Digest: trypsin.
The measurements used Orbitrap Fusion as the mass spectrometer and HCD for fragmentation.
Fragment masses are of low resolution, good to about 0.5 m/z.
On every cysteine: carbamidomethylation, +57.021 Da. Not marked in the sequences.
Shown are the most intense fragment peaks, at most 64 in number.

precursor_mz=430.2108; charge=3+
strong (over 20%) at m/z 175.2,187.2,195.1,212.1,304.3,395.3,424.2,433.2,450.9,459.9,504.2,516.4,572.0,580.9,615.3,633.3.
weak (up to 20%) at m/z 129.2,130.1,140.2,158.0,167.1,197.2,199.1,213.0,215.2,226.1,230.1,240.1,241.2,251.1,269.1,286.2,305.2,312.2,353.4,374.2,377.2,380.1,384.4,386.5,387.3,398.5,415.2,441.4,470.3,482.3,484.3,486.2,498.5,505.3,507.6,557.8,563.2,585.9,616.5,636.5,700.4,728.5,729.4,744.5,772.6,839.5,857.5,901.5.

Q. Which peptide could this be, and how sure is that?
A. QELEREAEER, probability 99%

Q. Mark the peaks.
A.
175.2: y1
230.1: a2
240.1: b2-H2O
286.2: y2-H2O
304.3: y2
384.4: b6-H2O++
395.3: y6++
415.2: y3-H2O
424.2: prec-H2O+++
433.2: y3
450.9: y7-H2O++
459.9: y7++
482.3: b4-H2O
484.3: b8-H2O++
486.2: y4-H2O
504.2: y4
505.3: y4 13C
516.4: y8++
557.8: b9++
572.0: y9-H2O++
580.9: y9++
615.3: y5-H2O
616.5: y5-H2O 13C
633.3: y5
839.5: b7-NH3

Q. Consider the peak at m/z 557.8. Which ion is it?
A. m/z 557.8 is b9++: the first 9 residues (QELEREAEE), charge 2+.